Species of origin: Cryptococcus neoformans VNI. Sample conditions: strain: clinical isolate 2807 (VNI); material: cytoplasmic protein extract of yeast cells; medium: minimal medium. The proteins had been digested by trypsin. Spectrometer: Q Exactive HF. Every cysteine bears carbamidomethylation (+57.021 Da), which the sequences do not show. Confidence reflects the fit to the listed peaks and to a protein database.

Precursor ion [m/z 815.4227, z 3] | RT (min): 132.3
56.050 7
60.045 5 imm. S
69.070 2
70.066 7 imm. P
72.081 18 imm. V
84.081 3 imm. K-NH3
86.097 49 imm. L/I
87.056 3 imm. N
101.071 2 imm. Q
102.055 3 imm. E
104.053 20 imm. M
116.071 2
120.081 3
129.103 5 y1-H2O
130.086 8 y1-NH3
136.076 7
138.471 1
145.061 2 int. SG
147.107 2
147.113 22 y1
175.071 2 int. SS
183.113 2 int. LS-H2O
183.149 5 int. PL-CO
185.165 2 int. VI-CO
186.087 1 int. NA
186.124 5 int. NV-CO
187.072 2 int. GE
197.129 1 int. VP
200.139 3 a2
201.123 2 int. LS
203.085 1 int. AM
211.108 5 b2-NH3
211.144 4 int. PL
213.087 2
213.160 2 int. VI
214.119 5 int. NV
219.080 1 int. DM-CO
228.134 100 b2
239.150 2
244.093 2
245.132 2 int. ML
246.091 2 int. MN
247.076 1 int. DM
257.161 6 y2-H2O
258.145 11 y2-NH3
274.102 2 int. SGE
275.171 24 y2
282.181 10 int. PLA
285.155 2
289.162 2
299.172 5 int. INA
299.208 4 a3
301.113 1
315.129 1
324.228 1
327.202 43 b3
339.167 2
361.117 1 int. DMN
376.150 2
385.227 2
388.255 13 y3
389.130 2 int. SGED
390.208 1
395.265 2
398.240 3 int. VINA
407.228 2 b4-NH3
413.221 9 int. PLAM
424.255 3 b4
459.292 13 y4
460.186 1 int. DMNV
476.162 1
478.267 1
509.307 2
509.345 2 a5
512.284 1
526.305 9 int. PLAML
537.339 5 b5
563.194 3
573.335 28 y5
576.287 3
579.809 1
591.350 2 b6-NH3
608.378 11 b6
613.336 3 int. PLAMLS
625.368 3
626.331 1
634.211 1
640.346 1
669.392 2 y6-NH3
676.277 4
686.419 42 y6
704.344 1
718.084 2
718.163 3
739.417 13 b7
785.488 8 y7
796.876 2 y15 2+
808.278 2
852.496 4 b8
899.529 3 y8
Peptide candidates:
- INVPLAMLSSSGEDMNVINAIQK, 99%
Modifications: none
Bond coverage: 15 of 22
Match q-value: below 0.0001
Protein: Dienelactone hydrolase domain-containing protein (CNAG_05638, J9W219)
Another precursor seems to contribute: QVVNIAVANPDYPIIMQWTGGR (3+), giving y3 289.162, y4 390.208, y5 576.287, b6 625.368, y6 704.344